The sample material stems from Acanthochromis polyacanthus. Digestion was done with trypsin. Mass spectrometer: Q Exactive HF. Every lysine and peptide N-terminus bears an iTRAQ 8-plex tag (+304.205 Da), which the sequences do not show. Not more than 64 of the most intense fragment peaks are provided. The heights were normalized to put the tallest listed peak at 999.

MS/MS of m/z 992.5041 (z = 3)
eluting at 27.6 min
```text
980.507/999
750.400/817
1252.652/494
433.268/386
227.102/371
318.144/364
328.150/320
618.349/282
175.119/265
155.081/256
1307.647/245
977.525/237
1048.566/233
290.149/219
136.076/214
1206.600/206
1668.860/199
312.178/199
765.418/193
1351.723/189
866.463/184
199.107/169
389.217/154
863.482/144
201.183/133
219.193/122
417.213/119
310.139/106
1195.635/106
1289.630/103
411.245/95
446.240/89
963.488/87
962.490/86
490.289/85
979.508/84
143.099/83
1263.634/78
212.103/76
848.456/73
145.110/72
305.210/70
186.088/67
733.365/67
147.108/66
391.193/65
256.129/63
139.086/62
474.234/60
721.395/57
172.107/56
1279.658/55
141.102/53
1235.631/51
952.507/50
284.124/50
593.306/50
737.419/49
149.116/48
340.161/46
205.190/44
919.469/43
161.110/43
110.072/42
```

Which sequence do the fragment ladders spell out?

The precursor at m/z 992.5041 with charge 3+ has a neutral mass of 2974.490 Da.

y series, read from the C-terminus, starting from water plus a proton (19.018):
y1 175.119: +156.101 = R
y2 312.178: +137.059 = H
y3 411.245: +99.067 = V
y? 750.400: +339.155 = a gap, left open
y? 863.482: +113.082 = L/I
y? 977.525: +114.043 = N
y? 1048.566: +71.041 = A
y? 1195.635: +147.069 = F
y? 1252.652: +57.017 = G
y? 1351.723: +99.071 = V
y? 1668.860: +317.137 = a gap (could be M + W, in either order)
Going from the last y ion to the whole peptide (MH+): 1306.64 = a gap, left open

For the b series, read from the N-terminus and start from a proton (1.007):
b1 433.268: +432.261 = Q with the terminal +304.21
b2 490.289: +57.021 = G
b3 618.349: +128.060 = Q
b4 765.418: +147.069 = F
b5 866.463: +101.045 = T
b6 980.507: +114.044 = N
b8 1206.600: +226.093 = a gap (could be E + P, in either order)
b9 1307.647: +101.047 = T

Result: QGQFTN[226.093 Da]T[317.137 Da]VGFANL[339.155 Da]VHR, incomplete where a mass is shown. Read L as L or I.

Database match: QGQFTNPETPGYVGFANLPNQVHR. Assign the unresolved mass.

The gap of 226.093 is PE, calculated 226.095.
The gap of 317.137 is PGY, calculated 317.138.
The gap of 339.155 is PNQ, calculated 339.154.
The whole peptide comes to 2974.499 Da, against 2974.490 measured.

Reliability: 99%
What each peak is:
  175.119 y1
  312.178 y2
  411.245 y3
  750.400 y6
  863.482 y7
  977.525 y8
  1048.566 y9
  1195.635 y10
  1252.652 y11
  1351.723 y12
  1668.860 y15
  433.268 b1
  490.289 b2
  618.349 b3
  765.418 b4
  866.463 b5
  980.507 b6
  1206.600 b8
  1307.647 b9
  733.365 y6-NH3
  1235.631 y11-NH3
  848.456 b5-H2O
  962.490 b6-H2O
  963.488 b6-NH3
  1289.630 b9-H2O
  737.419 a4
  952.507 a6
  1279.658 a9
  155.081 PG internal
  186.088 GQ internal
  199.107 TP internal
  212.103 NP internal
  227.102 PE internal
  256.129 TPG internal
  310.139 PET-H2O internal
  318.144 PGY internal
  328.150 PET internal
  340.161 PNQ internal
  417.213 PGYV internal
  446.240 FANL internal
  474.234 PGYVG internal
  110.072 H immonium
  136.076 Y immonium
  305.210 cleaved tag